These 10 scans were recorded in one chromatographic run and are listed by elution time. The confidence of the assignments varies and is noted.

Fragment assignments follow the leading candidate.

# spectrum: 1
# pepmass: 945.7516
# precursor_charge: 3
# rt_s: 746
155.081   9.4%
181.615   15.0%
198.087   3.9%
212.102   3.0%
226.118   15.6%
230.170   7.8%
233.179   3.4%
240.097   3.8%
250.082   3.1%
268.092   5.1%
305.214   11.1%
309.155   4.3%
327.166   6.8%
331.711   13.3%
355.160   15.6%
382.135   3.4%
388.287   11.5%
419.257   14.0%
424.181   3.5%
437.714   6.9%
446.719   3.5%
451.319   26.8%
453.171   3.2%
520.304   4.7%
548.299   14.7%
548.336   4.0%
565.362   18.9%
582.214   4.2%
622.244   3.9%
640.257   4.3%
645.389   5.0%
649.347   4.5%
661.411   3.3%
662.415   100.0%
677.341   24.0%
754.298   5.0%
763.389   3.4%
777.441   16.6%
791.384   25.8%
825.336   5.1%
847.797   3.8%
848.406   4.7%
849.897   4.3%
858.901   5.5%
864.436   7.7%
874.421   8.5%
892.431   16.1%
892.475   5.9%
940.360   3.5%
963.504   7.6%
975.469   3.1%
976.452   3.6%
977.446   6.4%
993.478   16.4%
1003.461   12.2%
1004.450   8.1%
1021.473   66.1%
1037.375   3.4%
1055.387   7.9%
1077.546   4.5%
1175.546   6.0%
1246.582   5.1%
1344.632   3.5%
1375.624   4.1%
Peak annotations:
- 451.319: y1 +K(+304.21)
- 565.362: y2 +N
- 662.415: y3 +P
- 331.711: y3(2+)
- 777.441: y4 +D
- 892.475: y5 +D
- 963.504: y6 +A
- 1077.546: y7 +N
- 419.257: b1 +(+304.21)-N
- 548.299: b2 +E
- 677.341: b3 +E
- 791.384: b4 +N
- 892.431: b5 +T
- 1021.473: b6 +E
- 1175.546: b8 +PG
- 1246.582: b9 +A
- 1375.624: b10 +E
- 548.336: y2-NH3
- 645.389: y3-NH3
- 858.901: y14-H3PO4(2+)
- 874.421: b5-H2O
- 1003.461: b6-H2O
- 1004.450: b6-NH3
- 520.304: a2
- 649.347: a3
- 763.389: a4
- 864.436: a5
- 993.478: a6
- 155.081: internal-PG
- 212.102: internal-PN
- 226.118: internal-PGA
- 355.160: internal-EPGA
- 305.214: whole tag
Sequence: (+304.21)-NEENTEPGAES(+79.97)SENADDPNK(+304.21) [low]; alternatively (+304.21)-NEENTEPGAESS(+79.97)ENADDPNK(+304.21) [low]
The site of the modification is ambiguous.
Protein match: Matrin-3 (MATR3, P43243)
Position in protein: 737-756
Species: Homo sapiens
Observed mass: 2834.233 Da

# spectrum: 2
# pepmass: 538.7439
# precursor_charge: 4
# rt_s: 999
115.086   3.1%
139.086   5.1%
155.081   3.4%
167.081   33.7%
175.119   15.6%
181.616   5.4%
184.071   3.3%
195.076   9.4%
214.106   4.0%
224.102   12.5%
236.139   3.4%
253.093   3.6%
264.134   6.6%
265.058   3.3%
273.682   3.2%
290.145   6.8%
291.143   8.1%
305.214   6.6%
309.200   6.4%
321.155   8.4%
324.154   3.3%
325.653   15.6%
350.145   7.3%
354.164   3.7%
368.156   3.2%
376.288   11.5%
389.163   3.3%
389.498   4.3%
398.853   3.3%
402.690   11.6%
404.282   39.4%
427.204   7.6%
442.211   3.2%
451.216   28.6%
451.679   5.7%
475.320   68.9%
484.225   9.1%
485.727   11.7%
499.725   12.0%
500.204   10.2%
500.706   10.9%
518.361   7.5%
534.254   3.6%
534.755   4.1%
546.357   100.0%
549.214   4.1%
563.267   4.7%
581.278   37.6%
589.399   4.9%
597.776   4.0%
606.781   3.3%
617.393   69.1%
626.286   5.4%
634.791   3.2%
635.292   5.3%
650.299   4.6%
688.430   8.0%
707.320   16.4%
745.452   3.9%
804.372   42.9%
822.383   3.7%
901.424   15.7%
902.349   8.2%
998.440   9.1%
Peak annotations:
- 175.119: y1 +R
- 290.145: y2 +D
- 427.204: y3 +H
- 214.106: y3(2+)
- 484.225: y4 +G
- 581.278: y5 +P
- 291.143: y5(2+)
- 902.349: y8 +PGS(+79.97)
- 451.679: y8(2+)
- 500.204: y9(2+) +P
- 404.282: b1 +(+304.21)-V
- 475.320: b2 +A
- 546.357: b3 +A
- 617.393: b4 +A
- 688.430: b5 +A
- 745.452: b6 +G
- 563.267: y5-H2O
- 650.299: y6-H3PO4
- 325.653: y6-H3PO4(2+)
- 707.320: y7-H3PO4
- 354.164: y7-H3PO4(2+)
- 804.372: y8-H3PO4
- 402.690: y8-H3PO4(2+)
- 901.424: y9-H3PO4
- 451.216: y9-H3PO4(2+)
- 376.288: a1
- 518.361: a3
- 589.399: a4
- 155.081: internal-GP
- 253.093: internal-HD
- 265.058: internal-PS(+79.97)
- 305.214: whole tag
- 500.706: y9(2+) M+1
Sequence: (+304.21)-VAAAAGSGPS(+79.97)PPGS(+79.97)PGHDR [moderate]; alternatively (+304.21)-VAAAAGS(+79.97)GPSPPGS(+79.97)PGHDR [very low]
The site of the modification is ambiguous.
Protein match: Phosphatidylinositol 4-kinase type 2-alpha (PI4K2A, Q9BTU6)
Position in protein: 38-56
Species: Homo sapiens
Observed mass: 2150.946 Da

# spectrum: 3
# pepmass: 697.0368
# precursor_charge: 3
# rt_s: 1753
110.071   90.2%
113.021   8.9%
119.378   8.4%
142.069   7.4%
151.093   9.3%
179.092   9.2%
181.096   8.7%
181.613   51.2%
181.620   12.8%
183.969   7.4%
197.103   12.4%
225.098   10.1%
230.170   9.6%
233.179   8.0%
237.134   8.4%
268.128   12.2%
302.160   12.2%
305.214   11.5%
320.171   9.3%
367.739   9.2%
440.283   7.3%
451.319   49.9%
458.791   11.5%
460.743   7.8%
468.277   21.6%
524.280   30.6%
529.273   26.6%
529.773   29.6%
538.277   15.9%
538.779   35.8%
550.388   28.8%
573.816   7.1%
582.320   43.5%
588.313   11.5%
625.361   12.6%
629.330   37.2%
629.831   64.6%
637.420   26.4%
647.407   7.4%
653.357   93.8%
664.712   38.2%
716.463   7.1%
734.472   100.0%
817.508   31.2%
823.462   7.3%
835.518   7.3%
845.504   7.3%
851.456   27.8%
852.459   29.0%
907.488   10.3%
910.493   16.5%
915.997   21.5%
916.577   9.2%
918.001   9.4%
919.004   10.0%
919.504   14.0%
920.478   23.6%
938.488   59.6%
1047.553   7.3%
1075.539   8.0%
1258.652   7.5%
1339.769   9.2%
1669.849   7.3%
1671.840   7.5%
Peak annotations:
- 451.319: y1 +K(+304.21)
- 550.388: y2 +V
- 637.420: y3 +S
- 734.472: y4 +P
- 367.739: y4(2+)
- 468.277: b1 +(+304.21)-Y
- 582.320: b2 +N
- 653.357: b3 +A
- 851.456: b5 +PT
- 938.488: b6 +S
- 1075.539: b7 +H
- 538.277: b7(2+)
- 716.463: y4-H2O
- 817.508: y5-H3PO4
- 916.577: y6-H3PO4
- 458.791: y6-H3PO4(2+)
- 920.478: b6-H2O
- 529.273: b7-H2O(2+)
- 629.330: b9-H3PO4(2+)
- 440.283: a1
- 625.361: a3
- 823.462: a5
- 910.493: a6
- 1047.553: a7
- 197.103: internal-SH-CO
- 225.098: internal-SH
- 237.134: internal-HV
- 110.071: imm. H
- 305.214: whole tag
- 529.773: b7-H2O(2+) M+1
- 852.459: b5 M+1
Sequence: (+304.21)-YNAPTSHVT(+79.97)PSVK(+304.21) [very high]
Protein match: C-Jun-amino-terminal kinase-interacting protein 4 (SPAG9, O60271)
Position in protein: 578-590
Species: Homo sapiens
Observed mass: 2088.089 Da

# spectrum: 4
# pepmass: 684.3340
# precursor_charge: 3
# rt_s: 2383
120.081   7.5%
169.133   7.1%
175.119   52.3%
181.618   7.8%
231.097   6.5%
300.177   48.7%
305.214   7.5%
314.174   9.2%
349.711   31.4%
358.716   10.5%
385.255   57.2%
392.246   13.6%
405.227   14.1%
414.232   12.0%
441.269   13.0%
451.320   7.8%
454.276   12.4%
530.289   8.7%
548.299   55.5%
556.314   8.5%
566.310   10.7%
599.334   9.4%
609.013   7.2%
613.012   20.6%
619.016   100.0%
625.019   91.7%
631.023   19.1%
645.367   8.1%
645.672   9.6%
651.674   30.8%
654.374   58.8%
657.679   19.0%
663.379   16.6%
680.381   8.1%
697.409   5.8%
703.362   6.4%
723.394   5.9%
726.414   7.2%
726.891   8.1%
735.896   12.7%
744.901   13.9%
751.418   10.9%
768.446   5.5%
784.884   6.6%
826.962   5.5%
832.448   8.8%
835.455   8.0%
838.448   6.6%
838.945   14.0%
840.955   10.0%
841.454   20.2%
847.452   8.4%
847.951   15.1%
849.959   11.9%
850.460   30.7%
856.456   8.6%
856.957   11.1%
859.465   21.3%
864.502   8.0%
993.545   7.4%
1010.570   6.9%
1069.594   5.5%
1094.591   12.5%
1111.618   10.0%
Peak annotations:
- 175.119: y1 +R
- 385.255: y3 +PI
- 703.362: y12(2+)
- 392.246: b1 +(+304.21)-S
- 454.276: y4-H3PO4
- 697.409: y6-H3PO4
- 768.446: y7-H3PO4
- 441.269: y8-H3PO4(2+)
- 1010.570: y9-H3PO4
- 1111.618: y10-H3PO4
- 556.314: y10-H3PO4(2+)
- 654.374: y12-H3PO4(2+)
- 548.299: b3-H3PO4
- 784.884: b12-H3PO4(2+)
- 651.674: prec-H3PO4(3+)
- 305.214: whole tag
Sequence: (+304.21)-SSS(+79.97)PVTELASRS(+79.97)PIR [high]; alternatively (+304.21)-SS(+79.97)SPVTELASRS(+79.97)PIR [very low]
The site of the modification is ambiguous.
Protein match: Serine/arginine repetitive matrix protein 2 (SRRM2, Q9UQ35)
Position in protein: 1101-1115
Species: Homo sapiens
Observed mass: 2049.980 Da

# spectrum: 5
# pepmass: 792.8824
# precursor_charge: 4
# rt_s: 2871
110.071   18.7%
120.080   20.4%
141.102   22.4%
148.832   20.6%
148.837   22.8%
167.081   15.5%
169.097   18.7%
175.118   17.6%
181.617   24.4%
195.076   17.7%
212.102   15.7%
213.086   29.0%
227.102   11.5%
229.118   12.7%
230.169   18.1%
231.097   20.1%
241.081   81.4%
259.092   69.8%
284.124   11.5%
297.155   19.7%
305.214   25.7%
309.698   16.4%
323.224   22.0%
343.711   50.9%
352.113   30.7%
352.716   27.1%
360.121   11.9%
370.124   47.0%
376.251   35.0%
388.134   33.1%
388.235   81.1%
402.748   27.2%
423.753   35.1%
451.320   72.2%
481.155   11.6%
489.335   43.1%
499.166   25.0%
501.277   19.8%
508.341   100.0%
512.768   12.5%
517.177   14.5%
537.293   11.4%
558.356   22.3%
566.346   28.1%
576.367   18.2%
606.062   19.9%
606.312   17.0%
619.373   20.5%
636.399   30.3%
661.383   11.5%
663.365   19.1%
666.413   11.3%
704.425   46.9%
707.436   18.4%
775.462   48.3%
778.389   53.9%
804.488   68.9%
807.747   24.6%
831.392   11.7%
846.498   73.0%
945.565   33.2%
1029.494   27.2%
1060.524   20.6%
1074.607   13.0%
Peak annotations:
- 451.320: y1 +K(+304.21)
- 508.341: y2 +G
- 636.399: y3 +Q
- 707.436: y4 +A
- 804.488: y5 +P
- 402.748: y5(2+)
- 376.251: b1 +(+304.21)-A
- 489.335: b2 +L
- 576.367: b3 +S
- 704.425: b4 +Q
- 775.462: b5 +A
- 846.498: b6 +A
- 945.565: b7 +V
- 1074.607: b8 +E
- 619.373: y3-NH3
- 558.356: b3-H2O
- 297.155: internal-PAQ
- 370.124: internal-EEE-H2O
- 388.134: internal-EEE
- 517.177: internal-EEEE
- 305.214: whole tag
Sequence: (+304.21)-ALSQAAVEEEEEEEEEEEPAQGK(+304.21) [very high]
Protein match: RRP12-like protein (RRP12, Q5JTH9)
Position in protein: 1047-1069
Species: Homo sapiens
Observed mass: 3167.500 Da

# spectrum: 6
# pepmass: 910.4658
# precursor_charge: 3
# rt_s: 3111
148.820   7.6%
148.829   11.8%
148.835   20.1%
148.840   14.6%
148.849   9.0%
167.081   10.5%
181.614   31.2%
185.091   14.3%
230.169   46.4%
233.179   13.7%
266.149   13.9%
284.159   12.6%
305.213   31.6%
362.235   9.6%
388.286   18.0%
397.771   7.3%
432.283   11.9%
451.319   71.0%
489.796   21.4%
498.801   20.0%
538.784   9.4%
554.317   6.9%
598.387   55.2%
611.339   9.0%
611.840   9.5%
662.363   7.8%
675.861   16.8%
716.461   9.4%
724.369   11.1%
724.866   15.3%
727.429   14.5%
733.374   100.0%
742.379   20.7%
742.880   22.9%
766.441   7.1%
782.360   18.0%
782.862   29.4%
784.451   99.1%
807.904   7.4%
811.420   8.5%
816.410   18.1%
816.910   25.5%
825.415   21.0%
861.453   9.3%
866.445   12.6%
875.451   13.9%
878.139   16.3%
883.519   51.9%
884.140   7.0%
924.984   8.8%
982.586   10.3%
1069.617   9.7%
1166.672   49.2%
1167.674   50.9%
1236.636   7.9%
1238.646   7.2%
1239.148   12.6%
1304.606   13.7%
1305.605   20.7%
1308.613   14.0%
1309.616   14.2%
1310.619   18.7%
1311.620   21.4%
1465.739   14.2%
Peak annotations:
- 451.319: y1 +K(+304.21)
- 598.387: y2 +F
- 727.429: y3 +E
- 784.451: y4 +G
- 883.519: y5 +V
- 982.586: y6 +V
- 1069.617: y7 +S
- 1166.672: y8 +P
- 362.235: b1 +(+304.21)-G
- 397.771: b2(2+) +K(+304.21)
- 538.784: b4(2+) +S(+79.97)D
- 782.360: b8(2+)
- 766.441: y4-H2O
- 432.283: b3-H3PO4(2+)
- 489.796: b4-H3PO4(2+)
- 554.317: b5-H3PO4(2+)
- 611.339: b6-H3PO4(2+)
- 675.861: b7-H3PO4(2+)
- 1465.739: b8-H3PO4
- 733.374: b8-H3PO4(2+)
- 825.415: b10-H3PO4(2+)
- 167.081: internal-PS-H2O
- 185.091: internal-PS
- 266.149: internal-PSV-H2O
- 284.159: internal-PSV
- 305.213: whole tag
- 611.840: b6-H3PO4(2+) M+1
- 782.862: b8(2+) M+1
- 1167.674: y8 M+1
Sequence: (+304.21)-GK(+304.21)S(+79.97)DENEDPSVVGEFK(+304.21) [very high]
Protein match: Myoferlin (MYOF, Q9NZM1)
Position in protein: 1506-1521
Species: Homo sapiens
Observed mass: 2728.376 Da

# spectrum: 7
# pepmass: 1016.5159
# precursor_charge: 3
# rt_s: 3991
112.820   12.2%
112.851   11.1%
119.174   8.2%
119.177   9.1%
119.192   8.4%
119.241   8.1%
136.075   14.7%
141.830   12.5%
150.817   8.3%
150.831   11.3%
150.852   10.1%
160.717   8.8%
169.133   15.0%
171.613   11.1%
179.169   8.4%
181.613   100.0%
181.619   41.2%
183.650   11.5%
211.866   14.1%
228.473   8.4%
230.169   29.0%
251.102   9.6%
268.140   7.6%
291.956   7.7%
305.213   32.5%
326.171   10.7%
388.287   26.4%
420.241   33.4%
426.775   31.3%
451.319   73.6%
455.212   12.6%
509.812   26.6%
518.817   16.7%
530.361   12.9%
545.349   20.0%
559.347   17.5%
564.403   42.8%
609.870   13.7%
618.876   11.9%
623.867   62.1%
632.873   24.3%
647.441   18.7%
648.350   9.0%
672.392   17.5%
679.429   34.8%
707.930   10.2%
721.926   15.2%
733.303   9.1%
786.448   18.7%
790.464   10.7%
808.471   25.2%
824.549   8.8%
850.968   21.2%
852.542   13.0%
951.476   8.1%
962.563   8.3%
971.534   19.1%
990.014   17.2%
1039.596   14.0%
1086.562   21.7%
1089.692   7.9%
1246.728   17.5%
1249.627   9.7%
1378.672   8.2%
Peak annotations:
- 451.319: y1 +K(+304.21)
- 564.403: y2 +L
- 679.429: y3 +D
- 808.471: y4 +E
- 971.534: y5 +Y
- 1086.562: y6 +D
- 1249.627: y7 +Y
- 1378.672: y8 +E
- 420.241: b1 +(+304.21)-D
- 852.542: b2 +K(+304.21)
- 426.775: b2(2+)
- 790.464: y4-H2O
- 509.812: b4-H3PO4(2+)
- 559.347: b5-H3PO4(2+)
- 1246.728: b6-H3PO4
- 623.867: b6-H3PO4(2+)
- 672.392: b7-H3PO4(2+)
- 721.926: b8-H3PO4(2+)
- 786.448: b9-H3PO4(2+)
- 850.968: b10-H3PO4(2+)
- 990.014: b12-H3PO4(2+)
- 824.549: a2
- 326.171: internal-VEP
- 455.212: internal-EPVE
- 530.361: internal-K(+304.21)P
- 733.303: internal-PVEEYD
- 136.075: imm. Y
- 305.213: whole tag
Sequence: (+304.21)-DK(+304.21)PS(+79.97)VEPVEEYDYEDLK(+304.21) [very high]
Protein match: HBS1-like protein (HBS1L, Q9Y450)
Position in protein: 46-62
Species: Homo sapiens
Observed mass: 3046.526 Da

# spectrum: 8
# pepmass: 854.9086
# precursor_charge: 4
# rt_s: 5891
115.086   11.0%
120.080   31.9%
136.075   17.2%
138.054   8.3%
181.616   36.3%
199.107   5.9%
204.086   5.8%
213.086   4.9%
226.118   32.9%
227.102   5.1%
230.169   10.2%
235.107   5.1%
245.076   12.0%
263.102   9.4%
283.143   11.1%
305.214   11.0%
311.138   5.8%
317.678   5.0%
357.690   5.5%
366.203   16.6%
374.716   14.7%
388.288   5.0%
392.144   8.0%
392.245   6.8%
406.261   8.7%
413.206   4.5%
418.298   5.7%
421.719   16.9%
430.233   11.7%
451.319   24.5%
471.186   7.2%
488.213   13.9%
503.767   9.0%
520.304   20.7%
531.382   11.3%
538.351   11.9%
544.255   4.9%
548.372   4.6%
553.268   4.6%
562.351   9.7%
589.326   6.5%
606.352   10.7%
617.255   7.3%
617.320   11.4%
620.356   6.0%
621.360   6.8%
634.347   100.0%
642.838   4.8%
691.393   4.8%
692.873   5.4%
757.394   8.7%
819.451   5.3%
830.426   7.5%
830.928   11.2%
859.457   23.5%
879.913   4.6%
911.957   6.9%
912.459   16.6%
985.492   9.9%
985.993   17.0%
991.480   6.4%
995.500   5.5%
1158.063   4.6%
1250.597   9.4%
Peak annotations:
- 451.319: y1 +K(+304.21)
- 538.351: y2 +S
- 406.261: b1 +(+304.21)-T
- 520.304: b2 +N
- 634.347: b3 +N
- 859.457: b5 +PQ
- 1250.597: b8 +FDE
- 642.838: y8-H3PO4(2+)
- 911.957: y12-H3PO4(2+)
- 985.492: y13-H3PO4(2+)
- 617.320: b3-NH3
- 606.352: a3
- 392.144: internal-FDE
- 488.213: internal-PQFD
- 617.255: internal-PQFDE
- 120.080: imm. F
- 136.075: imm. Y
- 305.214: whole tag
- 985.993: y13-H3PO4(2+) M+1
Sequence: (+304.21)-TNNPQFDEVFYFEVTRPC(+57.02)S(+79.97)YSK(+304.21) [low]; alternatively (+304.21)-TNNPQFDEVFYFEVT(+79.97)RPC(+57.02)SYSK(+304.21) [very low]; alternatively (+304.21)-TNNPQFDEVFYFEVTRPC(+57.02)SYS(+79.97)K(+304.21) [very low]
The site of the modification is ambiguous.
Protein match: Ras GTPase-activating protein 3 (RASA3, Q14644)
Position in protein: 189-210
Species: Homo sapiens
Observed mass: 3415.605 Da

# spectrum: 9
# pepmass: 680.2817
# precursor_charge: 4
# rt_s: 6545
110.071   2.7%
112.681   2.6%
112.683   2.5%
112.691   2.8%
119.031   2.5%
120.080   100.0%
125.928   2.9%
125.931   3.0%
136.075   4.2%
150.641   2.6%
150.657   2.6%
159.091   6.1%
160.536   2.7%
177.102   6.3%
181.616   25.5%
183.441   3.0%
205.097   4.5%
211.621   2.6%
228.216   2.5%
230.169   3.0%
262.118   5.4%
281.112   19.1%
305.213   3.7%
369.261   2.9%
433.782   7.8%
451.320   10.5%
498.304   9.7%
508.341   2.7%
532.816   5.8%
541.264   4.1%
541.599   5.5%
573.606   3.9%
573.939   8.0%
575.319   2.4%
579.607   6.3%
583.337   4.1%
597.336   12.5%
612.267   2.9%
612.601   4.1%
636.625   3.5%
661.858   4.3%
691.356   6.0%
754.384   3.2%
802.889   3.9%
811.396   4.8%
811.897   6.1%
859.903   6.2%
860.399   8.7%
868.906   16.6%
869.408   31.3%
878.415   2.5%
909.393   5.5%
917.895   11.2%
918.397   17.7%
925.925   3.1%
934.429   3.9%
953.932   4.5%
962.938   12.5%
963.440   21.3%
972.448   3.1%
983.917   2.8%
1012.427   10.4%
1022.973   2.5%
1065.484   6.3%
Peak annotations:
- 281.112: y2 +FD
- 369.261: b1(2+) +(+304.21)-K(+304.21)
- 433.782: b2(2+) +E
- 498.304: b3(2+) +E
- 532.816: b4-H3PO4(2+)
- 597.336: b5-H3PO4(2+)
- 661.858: b6-H3PO4(2+)
- 860.399: b9-H3PO4(2+)
- 917.895: b10-H3PO4(2+)
- 262.118: internal-GFG
- 120.080: imm. F
- 305.213: whole tag
- 918.397: b10-H3PO4(2+) M+1
Sequence: (+304.21)-K(+304.21)EES(+79.97)EES(+79.97)DDDMGFGLFD [very high]
Observed mass: 2717.098 Da

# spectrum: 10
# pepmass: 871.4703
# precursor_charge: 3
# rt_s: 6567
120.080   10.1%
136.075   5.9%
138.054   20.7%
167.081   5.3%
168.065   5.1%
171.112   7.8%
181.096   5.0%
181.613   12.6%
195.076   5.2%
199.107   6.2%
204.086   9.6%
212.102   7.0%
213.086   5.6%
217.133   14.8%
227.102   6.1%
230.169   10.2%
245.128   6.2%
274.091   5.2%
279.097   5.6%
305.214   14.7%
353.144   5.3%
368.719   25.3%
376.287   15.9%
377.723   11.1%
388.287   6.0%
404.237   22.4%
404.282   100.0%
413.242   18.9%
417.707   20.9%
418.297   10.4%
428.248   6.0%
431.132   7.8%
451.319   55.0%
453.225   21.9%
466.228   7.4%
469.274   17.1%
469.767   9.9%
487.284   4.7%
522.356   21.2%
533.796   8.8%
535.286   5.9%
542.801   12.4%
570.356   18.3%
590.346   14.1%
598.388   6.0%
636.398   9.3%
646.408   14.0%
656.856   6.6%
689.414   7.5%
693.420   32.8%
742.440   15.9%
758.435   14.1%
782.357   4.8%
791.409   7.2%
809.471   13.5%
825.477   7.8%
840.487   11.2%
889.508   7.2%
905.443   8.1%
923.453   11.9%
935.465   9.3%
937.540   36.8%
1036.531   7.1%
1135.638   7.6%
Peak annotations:
- 451.319: y1 +K(+304.21)
- 522.356: y2 +A
- 636.398: y3 +N
- 693.420: y4 +G
- 840.487: y5 +F
- 937.540: y6 +P
- 469.274: y6(2+)
- 1135.638: y8 +PT
- 404.282: b1 +(+304.21)-V
- 923.453: b6
- 1036.531: b7 +L
- 570.356: b3-H3PO4
- 825.477: b6-H3PO4
- 905.443: b6-H2O
- 376.287: a1
- 171.112: internal-PT-CO
- 181.096: internal-PT-H2O
- 199.107: internal-PT
- 212.102: internal-NP
- 217.133: internal-PF-CO
- 245.128: internal-PF
- 120.080: imm. F
- 305.214: whole tag
Sequence: (+304.21)-VPS(+79.97)PSALLVDNPTPFGNAK(+304.21) [very high]
Protein match: SH3 domain-binding protein 4 (SH3BP4, Q9P0V3)
Position in protein: 40-58
Species: Homo sapiens
Observed mass: 2611.389 Da

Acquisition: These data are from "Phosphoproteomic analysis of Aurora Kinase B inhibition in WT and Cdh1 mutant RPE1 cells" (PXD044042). Sampled organism(s): Homo sapiens. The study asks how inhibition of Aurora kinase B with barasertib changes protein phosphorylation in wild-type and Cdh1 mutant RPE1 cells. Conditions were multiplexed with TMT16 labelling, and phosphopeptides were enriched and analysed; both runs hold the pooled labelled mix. Recorded for this sample: strain: RPE1; material: cells; tmt mix: wild type and Cdh1 mutant, barasertib and untreated. Protease: trypsin. The peptide ions were fragmented by HCD; the mass spectrometer was Orbitrap Eclipse.